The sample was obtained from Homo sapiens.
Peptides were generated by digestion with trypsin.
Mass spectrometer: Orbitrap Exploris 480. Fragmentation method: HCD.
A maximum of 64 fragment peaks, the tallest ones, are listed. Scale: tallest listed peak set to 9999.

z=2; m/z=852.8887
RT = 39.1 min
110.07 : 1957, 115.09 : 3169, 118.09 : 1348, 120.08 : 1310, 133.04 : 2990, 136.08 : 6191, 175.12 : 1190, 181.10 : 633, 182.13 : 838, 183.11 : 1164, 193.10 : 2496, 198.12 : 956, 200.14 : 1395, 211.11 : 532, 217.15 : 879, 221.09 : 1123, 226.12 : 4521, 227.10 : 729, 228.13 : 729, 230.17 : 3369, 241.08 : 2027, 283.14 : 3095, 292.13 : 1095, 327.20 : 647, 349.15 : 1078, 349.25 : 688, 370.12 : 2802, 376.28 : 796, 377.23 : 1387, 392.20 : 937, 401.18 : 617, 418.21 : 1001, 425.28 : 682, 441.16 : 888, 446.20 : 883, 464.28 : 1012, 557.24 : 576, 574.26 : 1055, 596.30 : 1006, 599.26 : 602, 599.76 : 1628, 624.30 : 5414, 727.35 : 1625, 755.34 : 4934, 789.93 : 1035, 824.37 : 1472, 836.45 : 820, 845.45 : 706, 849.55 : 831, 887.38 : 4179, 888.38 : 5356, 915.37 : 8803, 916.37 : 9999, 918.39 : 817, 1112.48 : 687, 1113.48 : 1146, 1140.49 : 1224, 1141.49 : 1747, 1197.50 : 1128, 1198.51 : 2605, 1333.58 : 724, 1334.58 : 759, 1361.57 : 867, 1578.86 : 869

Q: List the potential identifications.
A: [TMT6plex]-FSC[Carbamidomethyl]MC[Carbamidomethyl]PQGYQVV - almost certain, 99%

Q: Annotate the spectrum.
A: {"118.09": "y1", "217.15": "y2", "377.23": "b1", "464.28": "b2", "624.30": "b3", "755.34": "b4", "915.37": "b5", "1140.49": "b7", "1197.50": "b8", "327.20": "y3-H2O", "349.25": "a1", "596.30": "a3", "727.35": "a4", "887.38": "a5", "283.14": "internal PQG", "349.15": "internal QGY", "446.20": "internal PQGY", "574.26": "internal PQGYQ", "120.08": "imm. F", "133.04": "imm. C(cam)", "136.08": "imm. Y", "230.17": "intact tag", "916.37": "b5 13C"}

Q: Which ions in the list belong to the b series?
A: b1, b2, b3, b4, b5, b7 and b8.

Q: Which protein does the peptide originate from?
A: EGF-containing fibulin-like extracellular matrix protein 1 (EFEMP1, Q12805), residues 316 to 327.

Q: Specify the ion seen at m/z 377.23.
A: The peak at m/z 377.23 comes from b1, that is, the first residue (F), charge 1+.